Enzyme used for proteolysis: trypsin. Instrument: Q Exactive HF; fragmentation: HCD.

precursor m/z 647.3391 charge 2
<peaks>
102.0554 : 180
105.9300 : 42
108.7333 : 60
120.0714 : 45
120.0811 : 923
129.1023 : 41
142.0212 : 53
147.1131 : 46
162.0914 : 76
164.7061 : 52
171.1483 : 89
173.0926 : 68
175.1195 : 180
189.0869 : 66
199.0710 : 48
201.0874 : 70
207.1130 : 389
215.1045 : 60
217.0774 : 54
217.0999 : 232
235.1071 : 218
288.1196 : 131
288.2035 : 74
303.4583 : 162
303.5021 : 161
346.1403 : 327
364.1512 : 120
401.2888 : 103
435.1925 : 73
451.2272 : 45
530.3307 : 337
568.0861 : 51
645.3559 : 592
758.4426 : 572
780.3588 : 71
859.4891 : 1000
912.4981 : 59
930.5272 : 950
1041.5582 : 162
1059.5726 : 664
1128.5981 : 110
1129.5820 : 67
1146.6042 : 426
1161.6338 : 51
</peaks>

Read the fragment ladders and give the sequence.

Taking the precursor at m/z 647.3391 with its charge of 2+, we get a neutral mass of 1292.664 Da.

y series (read from the C-terminus; start 19.018, water plus a proton):
y1 175.1195: +156.1017 = R
y2 288.2035: +113.0840 = L/I
y3 401.2888: +113.0853 = L/I
y4 530.3307: +129.0419 = E
y5 645.3559: +115.0252 = D
y6 758.4426: +113.0867 = L/I
y7 859.4891: +101.0465 = T
y8 930.5272: +71.0381 = A
y9 1059.5726: +129.0454 = E
y10 1146.6042: +87.0316 = S
Remainder from the last y ion to MH+: 147.07 = F

The b series is read from the N-terminus and starts from a proton (1.007):
b2 235.1071: +234.0998 = a gap that fits A + Y, or F + S, or H + P (order open)
b3 364.1512: +129.0441 = E
b4 435.1925: +71.0413 = A

Peptide match FSEATLDEIIR; calc. mass 1292.661 Da. The steps do not tell L from I, so the letters chosen there are not shown by the ladders.

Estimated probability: 99%
Annotated peaks: y7 = 859.4891 | y8 = 930.5272 | imm F = 120.0811 | y9 = 1059.5726 | y5 = 645.3559 | y6 = 758.4426 | y10 = 1146.6042 | a2 = 207.1130 | y4 = 530.3307 | b3-18 = 346.1403 | b2-18 = 217.0999 | b2 = 235.1071 | y1 = 175.1195 | imm E = 102.0554 | y9-18 = 1041.5582 | internal SEA = 288.1196 | b3 = 364.1512 | y10-18 = 1128.5981 | y3 = 401.2888 | y2 = 288.2035 | b4 = 435.1925 | internal EA = 201.0874 | internal AT = 173.0926 | y10-17 = 1129.5820